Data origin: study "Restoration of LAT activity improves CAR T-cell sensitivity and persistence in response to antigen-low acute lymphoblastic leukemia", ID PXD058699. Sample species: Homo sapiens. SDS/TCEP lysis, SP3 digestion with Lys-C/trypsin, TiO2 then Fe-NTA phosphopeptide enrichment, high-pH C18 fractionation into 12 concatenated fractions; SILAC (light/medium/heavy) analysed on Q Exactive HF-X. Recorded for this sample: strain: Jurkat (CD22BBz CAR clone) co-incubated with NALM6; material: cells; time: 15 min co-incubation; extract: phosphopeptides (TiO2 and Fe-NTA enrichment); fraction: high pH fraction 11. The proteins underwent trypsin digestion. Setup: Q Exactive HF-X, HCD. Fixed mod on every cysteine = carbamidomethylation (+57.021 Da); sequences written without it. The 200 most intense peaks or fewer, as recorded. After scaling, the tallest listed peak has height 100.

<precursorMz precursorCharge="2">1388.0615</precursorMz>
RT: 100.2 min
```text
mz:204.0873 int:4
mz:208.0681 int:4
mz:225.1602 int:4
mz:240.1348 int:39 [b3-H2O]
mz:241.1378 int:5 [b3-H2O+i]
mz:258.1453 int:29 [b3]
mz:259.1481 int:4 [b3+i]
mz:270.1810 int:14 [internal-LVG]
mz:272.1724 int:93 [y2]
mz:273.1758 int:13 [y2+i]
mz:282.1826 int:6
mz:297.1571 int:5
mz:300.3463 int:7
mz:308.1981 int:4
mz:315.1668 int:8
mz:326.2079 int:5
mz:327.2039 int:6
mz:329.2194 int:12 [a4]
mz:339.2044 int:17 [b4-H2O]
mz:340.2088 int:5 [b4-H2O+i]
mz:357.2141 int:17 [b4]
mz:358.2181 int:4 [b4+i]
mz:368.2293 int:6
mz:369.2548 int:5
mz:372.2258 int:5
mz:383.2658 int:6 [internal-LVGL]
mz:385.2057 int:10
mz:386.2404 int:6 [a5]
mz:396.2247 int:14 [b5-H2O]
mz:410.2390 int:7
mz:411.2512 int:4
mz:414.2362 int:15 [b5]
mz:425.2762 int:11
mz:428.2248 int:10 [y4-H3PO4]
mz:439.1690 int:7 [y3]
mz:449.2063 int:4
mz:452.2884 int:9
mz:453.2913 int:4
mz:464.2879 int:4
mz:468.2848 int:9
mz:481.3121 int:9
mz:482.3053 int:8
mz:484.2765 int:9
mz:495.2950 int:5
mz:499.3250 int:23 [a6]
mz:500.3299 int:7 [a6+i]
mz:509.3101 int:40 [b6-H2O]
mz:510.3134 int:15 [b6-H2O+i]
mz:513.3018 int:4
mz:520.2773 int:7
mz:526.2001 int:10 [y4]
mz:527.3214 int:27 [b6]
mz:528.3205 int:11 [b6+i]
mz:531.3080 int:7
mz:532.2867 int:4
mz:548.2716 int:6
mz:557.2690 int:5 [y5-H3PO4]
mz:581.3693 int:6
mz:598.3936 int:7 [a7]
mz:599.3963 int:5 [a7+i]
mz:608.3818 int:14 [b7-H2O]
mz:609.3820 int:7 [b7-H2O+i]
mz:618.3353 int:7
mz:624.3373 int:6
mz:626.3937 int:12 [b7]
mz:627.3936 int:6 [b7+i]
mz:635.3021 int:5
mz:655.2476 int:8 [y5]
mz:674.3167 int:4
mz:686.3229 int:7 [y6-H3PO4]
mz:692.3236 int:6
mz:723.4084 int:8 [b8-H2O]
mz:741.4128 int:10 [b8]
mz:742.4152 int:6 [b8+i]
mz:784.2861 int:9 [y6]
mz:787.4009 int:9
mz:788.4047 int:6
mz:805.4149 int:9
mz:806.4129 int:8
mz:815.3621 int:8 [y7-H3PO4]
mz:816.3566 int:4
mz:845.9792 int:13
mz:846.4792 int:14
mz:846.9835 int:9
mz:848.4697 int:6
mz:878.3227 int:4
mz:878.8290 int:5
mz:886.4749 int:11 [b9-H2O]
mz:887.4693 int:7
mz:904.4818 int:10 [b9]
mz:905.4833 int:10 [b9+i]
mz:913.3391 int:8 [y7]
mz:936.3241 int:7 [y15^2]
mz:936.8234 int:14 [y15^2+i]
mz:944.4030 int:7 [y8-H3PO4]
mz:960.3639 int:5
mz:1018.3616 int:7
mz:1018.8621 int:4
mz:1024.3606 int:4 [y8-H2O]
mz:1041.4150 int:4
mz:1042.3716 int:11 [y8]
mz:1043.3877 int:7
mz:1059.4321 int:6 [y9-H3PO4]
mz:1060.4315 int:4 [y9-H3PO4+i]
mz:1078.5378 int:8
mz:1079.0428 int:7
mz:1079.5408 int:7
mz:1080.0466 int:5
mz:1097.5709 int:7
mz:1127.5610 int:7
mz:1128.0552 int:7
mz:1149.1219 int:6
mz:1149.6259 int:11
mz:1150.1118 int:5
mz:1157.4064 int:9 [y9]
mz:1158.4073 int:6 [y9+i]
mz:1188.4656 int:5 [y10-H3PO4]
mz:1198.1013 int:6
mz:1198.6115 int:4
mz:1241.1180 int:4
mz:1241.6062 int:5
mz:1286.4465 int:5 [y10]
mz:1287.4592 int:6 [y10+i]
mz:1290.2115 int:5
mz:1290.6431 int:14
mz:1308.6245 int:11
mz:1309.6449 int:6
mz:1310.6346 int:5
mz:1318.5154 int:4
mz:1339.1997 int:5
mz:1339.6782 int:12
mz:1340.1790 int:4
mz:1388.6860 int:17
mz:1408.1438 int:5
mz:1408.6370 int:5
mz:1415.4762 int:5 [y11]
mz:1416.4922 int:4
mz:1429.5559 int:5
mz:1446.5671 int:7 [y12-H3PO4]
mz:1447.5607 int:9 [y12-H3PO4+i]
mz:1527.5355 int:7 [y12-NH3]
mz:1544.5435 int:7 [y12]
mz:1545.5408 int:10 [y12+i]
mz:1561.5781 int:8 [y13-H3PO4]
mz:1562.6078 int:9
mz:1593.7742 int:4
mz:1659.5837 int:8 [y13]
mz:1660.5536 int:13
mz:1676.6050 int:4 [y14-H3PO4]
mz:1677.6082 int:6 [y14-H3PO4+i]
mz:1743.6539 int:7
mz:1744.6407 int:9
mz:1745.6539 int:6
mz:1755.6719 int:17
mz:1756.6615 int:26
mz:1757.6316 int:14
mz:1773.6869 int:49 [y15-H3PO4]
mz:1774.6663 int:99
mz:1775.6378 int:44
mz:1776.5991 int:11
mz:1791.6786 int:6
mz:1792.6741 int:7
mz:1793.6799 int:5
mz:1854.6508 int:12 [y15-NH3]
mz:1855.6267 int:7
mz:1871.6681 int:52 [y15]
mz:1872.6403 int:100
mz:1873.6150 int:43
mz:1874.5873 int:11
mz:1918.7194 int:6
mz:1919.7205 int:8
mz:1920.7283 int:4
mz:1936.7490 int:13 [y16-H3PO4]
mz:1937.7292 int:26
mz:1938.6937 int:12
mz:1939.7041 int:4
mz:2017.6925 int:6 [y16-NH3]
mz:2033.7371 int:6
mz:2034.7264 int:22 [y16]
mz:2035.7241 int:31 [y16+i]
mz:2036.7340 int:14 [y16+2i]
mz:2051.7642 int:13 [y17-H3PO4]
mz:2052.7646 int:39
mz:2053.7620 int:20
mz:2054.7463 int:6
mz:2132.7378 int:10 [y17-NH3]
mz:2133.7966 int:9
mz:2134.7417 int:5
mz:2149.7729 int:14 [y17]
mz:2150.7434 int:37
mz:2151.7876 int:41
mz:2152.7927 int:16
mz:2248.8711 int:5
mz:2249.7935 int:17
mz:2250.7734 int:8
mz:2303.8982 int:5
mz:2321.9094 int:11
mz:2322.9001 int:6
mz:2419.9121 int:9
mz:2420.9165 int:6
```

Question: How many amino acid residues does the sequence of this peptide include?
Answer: A total of 24 residues.

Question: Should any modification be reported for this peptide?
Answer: Yes, modified as follows: phosphorylation on S22.

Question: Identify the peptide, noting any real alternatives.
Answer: GSLVGLVDYPDDEEEDEEEESS(+79.97)PR
Conf.: 0.98

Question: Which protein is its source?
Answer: Serine/threonine-protein phosphatase 4 regulatory subunit 3B (PPP4R3B, Q5MIZ7), residues 819 to 842.

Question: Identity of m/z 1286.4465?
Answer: The peak at m/z 1286.4465 comes from y10, that is, the last 10 residues (EDEEEESSPR), charge 1+.

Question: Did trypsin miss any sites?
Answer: None present.

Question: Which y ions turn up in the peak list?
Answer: y2, y3, y4, y5, y6, y7, y8, y9, y10, y11, y12, y13, y15, y16 and y17.